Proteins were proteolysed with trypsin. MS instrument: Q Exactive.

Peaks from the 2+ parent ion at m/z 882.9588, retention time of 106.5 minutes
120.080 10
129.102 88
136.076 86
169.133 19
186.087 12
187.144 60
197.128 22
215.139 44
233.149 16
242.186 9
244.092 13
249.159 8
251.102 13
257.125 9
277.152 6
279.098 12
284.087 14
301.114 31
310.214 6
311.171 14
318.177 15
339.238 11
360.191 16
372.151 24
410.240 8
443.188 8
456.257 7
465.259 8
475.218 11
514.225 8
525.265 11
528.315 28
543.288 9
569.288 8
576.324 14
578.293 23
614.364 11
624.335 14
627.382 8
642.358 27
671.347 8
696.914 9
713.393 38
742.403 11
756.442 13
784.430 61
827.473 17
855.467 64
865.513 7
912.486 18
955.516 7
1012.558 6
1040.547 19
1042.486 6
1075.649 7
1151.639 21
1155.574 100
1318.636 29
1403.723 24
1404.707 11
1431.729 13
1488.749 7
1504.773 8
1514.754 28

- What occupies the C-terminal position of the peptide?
  T (threonine).

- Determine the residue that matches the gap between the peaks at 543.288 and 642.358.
  Spacing 99.070 -> valine (V), residue mass 99.068.

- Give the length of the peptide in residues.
  Number of residues: 17.

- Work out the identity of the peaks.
  233.149 [y2], 456.257 [b4], 543.288 [b5], 642.358 [b6], 713.393 [b7], 784.430 [b8], 855.467 [b9], 912.486 [b10], 1040.547 [b11], 1155.574 [b12], 578.293 [b12 2+], 1318.636 [b13], 1431.729 [b14], 215.139 [y2-H2O], 569.288 [b12-H2O 2+], 1514.754 [b15-H2O], 614.364 [a6], 827.473 [a9], 1012.558 [a11], 1403.723 [a14], 186.087 [int(GQ)], 244.092 [int(QD)], 249.159 [int(YL-CO)], 251.102 [int(DY-CO)], 257.125 [int(AGQ)], 277.152 [int(YL)], 279.098 [int(DY)], 301.114 [int(GQD)], 372.151 [int(AGQD)], 136.076 [immonium Y]

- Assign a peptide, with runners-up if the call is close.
  IARDSVAAAGQDYLTIT
Conf.: secure
Next best: none